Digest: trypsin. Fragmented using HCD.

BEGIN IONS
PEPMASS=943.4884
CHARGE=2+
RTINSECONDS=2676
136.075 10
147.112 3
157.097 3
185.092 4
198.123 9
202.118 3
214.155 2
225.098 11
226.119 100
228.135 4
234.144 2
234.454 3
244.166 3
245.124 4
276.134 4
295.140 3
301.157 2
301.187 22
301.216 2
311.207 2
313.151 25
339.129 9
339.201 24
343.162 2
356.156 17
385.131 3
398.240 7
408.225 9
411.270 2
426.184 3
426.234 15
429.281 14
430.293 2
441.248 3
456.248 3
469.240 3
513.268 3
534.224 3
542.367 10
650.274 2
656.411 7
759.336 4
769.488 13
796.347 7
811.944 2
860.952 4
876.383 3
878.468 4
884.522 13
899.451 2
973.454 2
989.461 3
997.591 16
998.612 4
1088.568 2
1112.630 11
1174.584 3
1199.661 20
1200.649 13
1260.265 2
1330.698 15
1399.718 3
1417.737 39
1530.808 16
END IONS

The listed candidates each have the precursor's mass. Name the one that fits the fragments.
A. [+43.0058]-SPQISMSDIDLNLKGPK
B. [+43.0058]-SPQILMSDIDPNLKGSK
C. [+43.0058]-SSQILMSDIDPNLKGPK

A
Count the b and y ions that match: 17 for A, 7 for B and 7 for C.

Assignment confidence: near certain
Fragment ions: 147.11 = y1; 198.12 = internal-PQ-CO; 226.12 = internal-PQ; 228.14 = internal-LN; 244.17 = y2; 301.19 = y3; 339.13 = b3-NH3; 339.20 = internal-PQI; 343.16 = internal-DLN; 356.16 = b3; 411.27 = y4-H2O; 426.23 = internal-PQIS; 429.28 = y4; 441.25 = a4; 456.25 = internal-IDLN; 469.24 = b4; 542.37 = y5; 656.41 = y6; 769.49 = y7; 878.47 = y16++; 884.52 = y8; 997.59 = y9; 1112.63 = y10; 1199.66 = y11; 1330.70 = y12; 1399.72 = y13-H2O; 1417.74 = y13; 1530.81 = y14